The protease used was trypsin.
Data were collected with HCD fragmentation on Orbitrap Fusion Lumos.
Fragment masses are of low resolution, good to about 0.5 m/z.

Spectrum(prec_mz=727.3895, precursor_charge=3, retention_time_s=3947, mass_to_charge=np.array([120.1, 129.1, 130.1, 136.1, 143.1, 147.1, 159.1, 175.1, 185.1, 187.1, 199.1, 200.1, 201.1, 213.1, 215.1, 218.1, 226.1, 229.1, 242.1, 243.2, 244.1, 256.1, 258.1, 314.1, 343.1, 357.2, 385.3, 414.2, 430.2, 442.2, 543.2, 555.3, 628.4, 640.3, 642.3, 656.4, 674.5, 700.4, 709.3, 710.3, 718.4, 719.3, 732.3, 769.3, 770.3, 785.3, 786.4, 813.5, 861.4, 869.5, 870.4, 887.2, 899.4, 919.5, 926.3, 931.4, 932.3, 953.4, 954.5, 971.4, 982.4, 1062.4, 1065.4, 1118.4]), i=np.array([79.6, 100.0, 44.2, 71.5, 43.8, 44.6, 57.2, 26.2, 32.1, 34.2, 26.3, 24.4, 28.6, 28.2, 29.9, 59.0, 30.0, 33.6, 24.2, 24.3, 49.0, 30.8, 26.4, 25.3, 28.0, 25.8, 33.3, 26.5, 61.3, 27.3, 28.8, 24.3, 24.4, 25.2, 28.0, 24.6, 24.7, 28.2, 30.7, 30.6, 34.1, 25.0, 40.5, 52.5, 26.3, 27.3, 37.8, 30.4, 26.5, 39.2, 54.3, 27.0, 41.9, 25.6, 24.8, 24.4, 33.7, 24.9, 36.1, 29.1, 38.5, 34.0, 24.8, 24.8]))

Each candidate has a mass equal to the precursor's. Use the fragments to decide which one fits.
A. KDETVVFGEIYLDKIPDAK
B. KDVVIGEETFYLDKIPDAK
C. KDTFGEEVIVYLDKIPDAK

Pick B, KDVVIGEETFYLDKIPDAK. Matched b and y ions: 12 for A, 20 for B and 11 for C.

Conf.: 0.99
Ion assignments: 129.1 -> y1-18, 120.1 -> immonium F, 136.1 -> immonium Y, 430.2 -> y4, 218.1 -> y2, 870.4 -> b8, 244.1 -> b2, 147.1 -> y1, 899.4 -> y8, 982.4 -> b17(2+), 786.4 -> y7, 1062.4 -> y9, 813.5 -> y14(2+), 971.4 -> b9, 543.2 -> y5, 201.1 -> y2-17, 343.1 -> b3, 442.2 -> b4, 785.3 -> y13(2+), 919.5 -> y16(2+), 953.4 -> b9-18, 1118.4 -> b10, 555.3 -> b5